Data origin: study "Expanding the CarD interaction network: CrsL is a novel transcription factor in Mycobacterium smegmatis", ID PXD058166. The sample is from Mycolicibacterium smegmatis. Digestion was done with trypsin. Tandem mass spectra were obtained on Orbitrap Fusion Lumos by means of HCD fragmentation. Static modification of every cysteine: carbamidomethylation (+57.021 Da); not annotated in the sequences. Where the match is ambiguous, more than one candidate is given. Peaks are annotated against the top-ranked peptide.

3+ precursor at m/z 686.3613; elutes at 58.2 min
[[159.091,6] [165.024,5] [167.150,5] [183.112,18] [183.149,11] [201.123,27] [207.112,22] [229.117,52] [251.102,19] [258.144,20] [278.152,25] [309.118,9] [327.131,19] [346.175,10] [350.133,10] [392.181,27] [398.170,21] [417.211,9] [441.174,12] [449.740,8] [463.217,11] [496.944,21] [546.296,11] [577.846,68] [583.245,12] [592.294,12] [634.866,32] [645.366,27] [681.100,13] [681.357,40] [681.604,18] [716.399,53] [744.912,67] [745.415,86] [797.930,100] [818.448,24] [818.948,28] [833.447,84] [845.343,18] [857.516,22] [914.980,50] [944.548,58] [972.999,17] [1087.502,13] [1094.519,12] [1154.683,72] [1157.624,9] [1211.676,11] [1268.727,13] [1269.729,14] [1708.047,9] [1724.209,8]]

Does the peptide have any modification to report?
No reportable modification.

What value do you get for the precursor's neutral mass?
(m/z − 1.00728) × 3 = 2056.062 Da.

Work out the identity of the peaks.
546.296: y4 | 645.366: y5 +V | 857.516: y7 +LV | 944.548: y8 +S | 1154.683: y10 +PL | 577.846: y10²⁺ | 1268.727: y11 +N | 634.866: y11²⁺ | 716.399: y12²⁺ +Y | 797.930: y13²⁺ +Y | 833.447: y14²⁺ +A | 914.980: y15²⁺ +Y | 229.117: b2 +LD | 392.181: b3 +Y | 463.217: b4 +A | 258.144: y2-NH3 | 201.123: a2 | 327.131: int YY | 350.133: int DYA | 398.170: int YAY | 441.174: int YYN | 1269.729: y11+i

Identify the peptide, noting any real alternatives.
LDYAYYNPLSLVVRDQK
Match probability: 99%